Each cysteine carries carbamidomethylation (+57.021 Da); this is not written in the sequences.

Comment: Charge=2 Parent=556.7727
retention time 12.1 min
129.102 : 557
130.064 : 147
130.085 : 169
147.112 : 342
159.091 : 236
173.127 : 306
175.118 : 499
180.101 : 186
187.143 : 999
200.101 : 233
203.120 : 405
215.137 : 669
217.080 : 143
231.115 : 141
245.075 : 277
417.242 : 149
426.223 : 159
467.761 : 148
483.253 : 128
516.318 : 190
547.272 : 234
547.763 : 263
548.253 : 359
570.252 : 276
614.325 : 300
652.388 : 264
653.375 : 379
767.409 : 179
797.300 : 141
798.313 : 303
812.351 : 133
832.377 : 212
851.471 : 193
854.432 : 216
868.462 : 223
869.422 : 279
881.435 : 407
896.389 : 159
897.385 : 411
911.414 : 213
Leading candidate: DETNHVIER (confidence 0.99)
Calculated monoisotopic mass: 1111.5258 Da; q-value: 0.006; From protein: Uncharacterized protein (C08F8.3, S6FN37); Protein positions: 209-217; Protein's organism: Caenorhabditis elegans; Precursor neutral mass: 1111.531 Da
Peak labels: 175.118 -> y1, 217.080 -> a2, 245.075 -> b2, 417.242 -> y3, 426.223 -> y7-NH3++, 516.318 -> y4, 547.763 -> parent-H2O++, 548.253 -> parent-NH3++, 653.375 -> y5, 767.409 -> y6, 868.462 -> y7

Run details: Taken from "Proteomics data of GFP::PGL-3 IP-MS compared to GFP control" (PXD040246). The specimen is from Caenorhabditis elegans. Sample details: material: embryos; treatment: heat stress (26 °C); extract: GFP-Trap immunoprecipitation. Proteins were subjected to digestion with trypsin. Instrument and fragmentation method: Orbitrap Exploris 480, HCD.